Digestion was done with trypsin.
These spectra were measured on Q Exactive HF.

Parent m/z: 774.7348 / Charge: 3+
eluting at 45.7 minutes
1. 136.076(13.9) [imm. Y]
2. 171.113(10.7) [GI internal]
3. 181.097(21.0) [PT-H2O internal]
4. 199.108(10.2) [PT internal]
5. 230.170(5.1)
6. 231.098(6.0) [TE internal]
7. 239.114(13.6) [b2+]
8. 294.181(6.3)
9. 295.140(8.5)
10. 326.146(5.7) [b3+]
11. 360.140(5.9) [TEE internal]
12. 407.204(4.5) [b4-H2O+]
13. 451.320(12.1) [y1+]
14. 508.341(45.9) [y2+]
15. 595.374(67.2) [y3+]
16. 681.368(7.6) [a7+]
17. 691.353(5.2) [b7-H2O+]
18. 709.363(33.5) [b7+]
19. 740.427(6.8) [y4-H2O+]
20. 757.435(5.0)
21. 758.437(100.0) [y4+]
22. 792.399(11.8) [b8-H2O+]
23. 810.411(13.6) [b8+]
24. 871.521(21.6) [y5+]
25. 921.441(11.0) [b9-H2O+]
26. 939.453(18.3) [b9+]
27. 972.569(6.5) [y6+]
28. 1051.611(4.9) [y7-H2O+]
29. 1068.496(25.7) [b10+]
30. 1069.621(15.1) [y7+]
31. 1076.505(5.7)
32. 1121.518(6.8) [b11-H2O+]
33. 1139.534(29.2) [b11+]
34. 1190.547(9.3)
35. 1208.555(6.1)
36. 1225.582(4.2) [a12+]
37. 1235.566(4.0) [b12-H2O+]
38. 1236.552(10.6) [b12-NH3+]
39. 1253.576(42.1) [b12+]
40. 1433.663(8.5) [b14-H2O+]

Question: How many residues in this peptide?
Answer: Peptide length = 19 residues.

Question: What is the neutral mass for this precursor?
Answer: 2321.183 Da, found by subtracting 1.00728 from the m/z and multiplying the difference by 3.

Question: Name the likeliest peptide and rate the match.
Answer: {"THSVNGITEEANPTIYSGK[TMTpro]": 0.99}

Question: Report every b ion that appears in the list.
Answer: b2, b3, b7, b8, b9, b10, b11 and b12.

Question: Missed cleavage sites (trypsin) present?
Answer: No missed cleavages.